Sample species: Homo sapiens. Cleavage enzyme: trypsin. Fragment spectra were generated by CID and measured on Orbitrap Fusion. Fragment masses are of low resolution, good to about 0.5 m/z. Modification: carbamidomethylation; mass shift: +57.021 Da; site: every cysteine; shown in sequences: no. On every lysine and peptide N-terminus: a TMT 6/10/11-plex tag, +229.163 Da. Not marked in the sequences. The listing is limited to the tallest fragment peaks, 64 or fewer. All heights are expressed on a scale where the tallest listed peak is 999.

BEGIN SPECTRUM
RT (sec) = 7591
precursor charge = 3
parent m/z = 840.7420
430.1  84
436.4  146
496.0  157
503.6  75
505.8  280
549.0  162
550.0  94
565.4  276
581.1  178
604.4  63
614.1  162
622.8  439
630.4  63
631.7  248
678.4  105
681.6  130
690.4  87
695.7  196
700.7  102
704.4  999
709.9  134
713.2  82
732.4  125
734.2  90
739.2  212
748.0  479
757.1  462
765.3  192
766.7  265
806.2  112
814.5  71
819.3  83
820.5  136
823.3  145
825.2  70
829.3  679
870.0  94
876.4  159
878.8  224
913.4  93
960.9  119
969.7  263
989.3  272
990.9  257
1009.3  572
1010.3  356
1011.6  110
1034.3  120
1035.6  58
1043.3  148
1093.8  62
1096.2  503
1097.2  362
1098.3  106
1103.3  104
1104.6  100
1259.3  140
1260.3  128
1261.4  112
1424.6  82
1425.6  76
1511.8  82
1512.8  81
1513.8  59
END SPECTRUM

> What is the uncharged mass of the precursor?
That works out to 2519.204 Da: (m/z − 1.00728) × 3.

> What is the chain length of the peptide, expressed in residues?
The peptide is 20 residues long.

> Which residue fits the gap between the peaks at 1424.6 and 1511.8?
The spacing comes out at 87.2. That corresponds to serine (S), residue mass 87.0.

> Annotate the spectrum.
678.4 [y5] | 765.3 [y6 +S] | 1009.3 [y8 +PF] | 1096.2 [y9 +S] | 1259.3 [y10 +Y] | 630.4 [y10++] | 766.7 [y13++ +NGT] | 823.3 [y14++ +I] | 604.4 [b3 +CLT] | 732.4 [b4 +Q] | 819.3 [b5 +S] | 876.4 [b6 +G] | 989.3 [b7 +I] | 1103.3 [b8 +N] | 631.7 [b10++ +GT] | 1424.6 [b11 +Y] | 713.2 [b11++] | 1511.8 [b12 +S] | 878.8 [b14++ +PF] | 1043.3 [b17++ +SLE] | 1093.8 [b18++ +T] | 1010.3 [y8 13C] | 1097.2 [y9 13C] | 1260.3 [y10 13C] | 1425.6 [b11 13C] | 1512.8 [b12 13C]

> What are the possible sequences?
#1 CLTQSGINGTYSPFSLETCR [almost certain, 99%]

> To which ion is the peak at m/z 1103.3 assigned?
m/z 1103.3 is b8: the first 8 residues (CLTQSGIN), charge 1+.

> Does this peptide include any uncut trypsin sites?
No, none.

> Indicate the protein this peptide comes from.
Grancalcin (GCA, P28676), residues 76 to 95.

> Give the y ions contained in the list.
y5, y6, y8, y9, y10, y13 and y14.